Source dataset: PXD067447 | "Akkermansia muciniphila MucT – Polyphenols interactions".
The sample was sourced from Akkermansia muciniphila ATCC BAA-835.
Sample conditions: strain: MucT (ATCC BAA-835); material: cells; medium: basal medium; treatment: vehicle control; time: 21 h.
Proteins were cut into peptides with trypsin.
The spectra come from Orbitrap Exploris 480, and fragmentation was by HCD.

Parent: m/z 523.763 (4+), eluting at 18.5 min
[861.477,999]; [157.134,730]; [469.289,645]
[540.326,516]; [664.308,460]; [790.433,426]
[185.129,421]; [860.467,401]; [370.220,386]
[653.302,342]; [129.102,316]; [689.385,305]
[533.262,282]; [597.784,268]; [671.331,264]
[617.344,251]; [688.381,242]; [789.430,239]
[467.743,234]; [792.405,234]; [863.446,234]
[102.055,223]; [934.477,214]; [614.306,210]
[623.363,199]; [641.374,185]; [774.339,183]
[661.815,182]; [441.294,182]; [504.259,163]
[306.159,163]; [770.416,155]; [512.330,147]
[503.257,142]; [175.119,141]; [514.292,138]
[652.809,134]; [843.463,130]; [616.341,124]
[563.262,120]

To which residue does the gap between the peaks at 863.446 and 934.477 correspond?
The residue matching the gap of 71.031 is alanine (A), residue mass 71.037.

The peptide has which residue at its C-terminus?
Arginine, R.

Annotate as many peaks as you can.
175.119	y1 +R
306.159	y2 +M
563.262	y4 +QE
664.308	y5 +T
792.405	y6 +K
863.446	y7 +A
934.477	y8 +A
467.743	y8^2+
533.262	y9^2+ +M
597.784	y10^2+ +E
661.815	y11^2+ +Q
370.220	b4
469.289	b5 +V
540.326	b6 +A
641.374	b7 +T
770.416	b8 +E
652.809	y11-H2O^2+
653.302	y11-NH3^2+
623.363	b7-H2O
441.294	a5
512.330	a6
102.055	Imm-E

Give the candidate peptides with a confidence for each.
RAAAVATEQEMAAKTQEMR
Estimated confidence: 0.99

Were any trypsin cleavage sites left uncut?
2, on the C-terminal side of R1 and K14.

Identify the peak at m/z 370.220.
What appears at m/z 370.220 is b4, namely the first 4 residues (RAAA), charge 1+.